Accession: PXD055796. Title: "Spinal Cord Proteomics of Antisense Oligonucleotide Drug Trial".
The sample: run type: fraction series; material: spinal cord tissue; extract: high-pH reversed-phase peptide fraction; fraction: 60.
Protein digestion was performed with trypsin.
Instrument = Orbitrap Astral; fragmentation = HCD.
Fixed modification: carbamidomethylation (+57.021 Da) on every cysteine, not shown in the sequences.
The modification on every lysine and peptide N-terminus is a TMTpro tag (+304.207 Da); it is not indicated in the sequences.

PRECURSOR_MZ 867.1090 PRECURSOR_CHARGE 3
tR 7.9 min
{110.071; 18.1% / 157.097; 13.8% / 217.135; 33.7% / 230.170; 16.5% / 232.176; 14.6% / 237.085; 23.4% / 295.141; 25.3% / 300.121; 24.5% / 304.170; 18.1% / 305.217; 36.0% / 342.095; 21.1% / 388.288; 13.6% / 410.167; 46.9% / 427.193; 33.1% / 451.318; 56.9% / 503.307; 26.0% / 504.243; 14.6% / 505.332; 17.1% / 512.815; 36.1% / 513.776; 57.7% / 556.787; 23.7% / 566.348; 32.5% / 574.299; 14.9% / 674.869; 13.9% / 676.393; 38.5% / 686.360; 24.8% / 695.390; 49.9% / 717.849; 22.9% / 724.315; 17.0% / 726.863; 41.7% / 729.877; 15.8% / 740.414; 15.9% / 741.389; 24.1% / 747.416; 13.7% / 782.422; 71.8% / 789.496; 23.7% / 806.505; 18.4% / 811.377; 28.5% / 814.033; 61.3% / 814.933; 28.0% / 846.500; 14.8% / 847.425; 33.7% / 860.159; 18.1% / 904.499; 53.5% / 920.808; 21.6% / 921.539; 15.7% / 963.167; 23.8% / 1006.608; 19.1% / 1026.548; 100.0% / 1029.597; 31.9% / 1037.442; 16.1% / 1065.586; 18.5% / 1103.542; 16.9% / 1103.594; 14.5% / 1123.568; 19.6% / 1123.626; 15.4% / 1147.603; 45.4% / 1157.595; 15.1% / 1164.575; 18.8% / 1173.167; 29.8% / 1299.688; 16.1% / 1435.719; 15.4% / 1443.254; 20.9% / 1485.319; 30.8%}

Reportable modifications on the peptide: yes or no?
No.

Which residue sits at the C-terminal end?
The residue is lysine (K).

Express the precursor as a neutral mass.
2598.305 Da, obtained as 3 × (m/z − 1.00728).

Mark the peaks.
{"y1 +K": 451.318, "y2 +D": 566.348, "y3 +E": 695.390, "y4 +S": 782.422, "y6 +PF": 1026.548, "y6++": 513.776, "y10++": 726.863, "b2 +SI": 505.332, "b5 +GGG": 676.393, "b7 +ID": 904.499, "b9 +QD": 1147.603, "y7-NH3": 1123.568, "y10-NH3": 1435.719, "y10-H2O++": 717.849, "int DPS": 300.121, "int PSQN": 427.193, "tag ion": 305.217}

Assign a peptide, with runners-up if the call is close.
{"SIGGGIDQDPSQNPFSEDK": 0.99}